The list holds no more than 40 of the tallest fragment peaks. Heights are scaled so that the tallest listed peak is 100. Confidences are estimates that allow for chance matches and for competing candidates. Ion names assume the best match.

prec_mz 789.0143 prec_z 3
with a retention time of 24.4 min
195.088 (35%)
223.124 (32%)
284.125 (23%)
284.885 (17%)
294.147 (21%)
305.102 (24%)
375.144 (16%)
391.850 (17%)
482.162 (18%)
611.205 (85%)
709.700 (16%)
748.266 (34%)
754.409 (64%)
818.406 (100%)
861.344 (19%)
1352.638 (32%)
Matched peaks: y2 294.147, y7 818.406, b2 195.088, b5 482.162, b6 611.205, b7 748.266, b8 861.344, y7-CH4SO 754.409, int EPG 284.125
Top candidate: HGGDDEHLEGIEEEPGEIQM[Oxidation]K
Estimated probability: 0.90
Modified residues: oxidation on M20
Monoisotopic mass: 2364.0176 Da
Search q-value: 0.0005
Taxon: Sordaria macrospora
Observed mass: 2364.021 Da
Residues the ladder does not order: H1-G2, G3-D5, E9-E14, P15-Q19, M20-K21

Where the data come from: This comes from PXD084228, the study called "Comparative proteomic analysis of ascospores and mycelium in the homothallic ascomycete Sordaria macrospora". Sample source (organism): Sordaria macrospora. Recorded for this sample: genotype: wild type; medium: SWG medium. Digestion enzyme: trypsin. Peptides were fragmented with HCD and the spectra were recorded on Q Exactive HF.